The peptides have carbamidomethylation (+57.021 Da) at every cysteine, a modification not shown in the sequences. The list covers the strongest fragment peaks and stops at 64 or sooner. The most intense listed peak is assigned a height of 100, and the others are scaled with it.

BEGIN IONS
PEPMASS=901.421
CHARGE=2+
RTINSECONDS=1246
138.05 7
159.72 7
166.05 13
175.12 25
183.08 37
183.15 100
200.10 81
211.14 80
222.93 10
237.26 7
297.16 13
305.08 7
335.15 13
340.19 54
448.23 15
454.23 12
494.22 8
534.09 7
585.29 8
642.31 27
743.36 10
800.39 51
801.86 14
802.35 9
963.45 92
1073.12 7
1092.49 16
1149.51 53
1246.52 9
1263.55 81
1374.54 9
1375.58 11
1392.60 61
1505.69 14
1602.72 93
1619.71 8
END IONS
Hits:
  AQPLENGEYGTGHLCR 99%
Chemical formula: C75H116N24O26S
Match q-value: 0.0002
Source protein: Pyruvate decarboxylase (SMACR_04539, A0A8S8ZR47)
Residues: 400-415
Species: Sordaria macrospora
Observed mass: 1800.827 Da
Residues whose order the peaks leave open: A1-Q2
Assignments:
175.12 y1
183.08 b2-NH3
183.15 int(PL-CO)
200.10 b2
211.14 int(PL)
297.16 b3
335.15 y2
340.19 int(PLE)
448.23 y3
454.23 int(PLEN)
585.29 y4
642.31 y5
743.36 y6
800.39 y7
801.86 y14(2+)
963.45 y8
1092.49 y9
1149.51 y10
1246.52 y11-NH3
1263.55 y11
1375.58 y12-NH3
1392.60 y12
1505.69 y13
1602.72 y14

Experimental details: The specimen is from Sordaria macrospora. Sample details: genotype: wild type; medium: SWG medium. Digestion protease: trypsin. Run on Q Exactive HF, fragmented with HCD.